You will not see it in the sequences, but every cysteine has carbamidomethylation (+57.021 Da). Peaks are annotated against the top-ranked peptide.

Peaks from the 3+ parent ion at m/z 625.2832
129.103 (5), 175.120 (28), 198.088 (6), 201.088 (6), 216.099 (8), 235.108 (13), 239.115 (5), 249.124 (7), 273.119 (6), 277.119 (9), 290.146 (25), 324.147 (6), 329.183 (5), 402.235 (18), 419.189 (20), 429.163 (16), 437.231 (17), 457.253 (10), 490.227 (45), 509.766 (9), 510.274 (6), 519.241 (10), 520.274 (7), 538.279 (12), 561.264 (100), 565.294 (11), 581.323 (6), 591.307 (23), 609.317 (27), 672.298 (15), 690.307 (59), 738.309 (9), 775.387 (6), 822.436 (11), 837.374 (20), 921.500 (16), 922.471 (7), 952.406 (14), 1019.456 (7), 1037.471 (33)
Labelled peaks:
y_1 +R 175.12
y_2 +D 290.15
y_3 +E 419.19
y_4 +A 490.23
y_5 +A 561.26
y_6 +E 690.31
y_7 +F 837.37
y_8 +D 952.41
b_3 +IWH 437.23
b_4 +T 538.28
b_5 +A 609.32
b_9 1037.47
b_9++ 519.24
y_2-NH3 273.12
y_6-H2O 672.30
b_5-H2O 591.31
b_7-H2O 775.39
b_9-H2O 1019.46
a_5 581.32
internal EA 201.09
internal HT 239.12
internal FE-CO 249.12
internal FE 277.12
internal WH 324.15
internal PSED 429.16
Putative peptide: IWHTAPSEDFEAAEDR
Probability correct: 99%
Not ruled out: n/a
Chemical formula: C82H116N22O29
Monoisotopic mass: 1872.8279 Da
Precursor mass error: -0.0 ppm
Share of listed intensity explained: 79%
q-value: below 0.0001
From protein: Ribosomal RNA-processing protein 43 (FUG_LOCUS548, A0A2H3G8K3)
Position in protein: 151-166
Organism: Gibberella zeae
Order not shown by the fragments: I1-H3, P6-E8
Further peaks fit a co-eluting peptide: NTIVASVYPTGK (2+, m/z 625.34): b_2 216.10, b_3 329.18, y_4 402.24, y_8 822.44, y_9 921.50

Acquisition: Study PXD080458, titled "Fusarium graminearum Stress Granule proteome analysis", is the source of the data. Species: Fusarium graminearum. Sample conditions: extract: stress granule-enriched fraction. For digestion, trypsin was used. These spectra were measured on Q Exactive.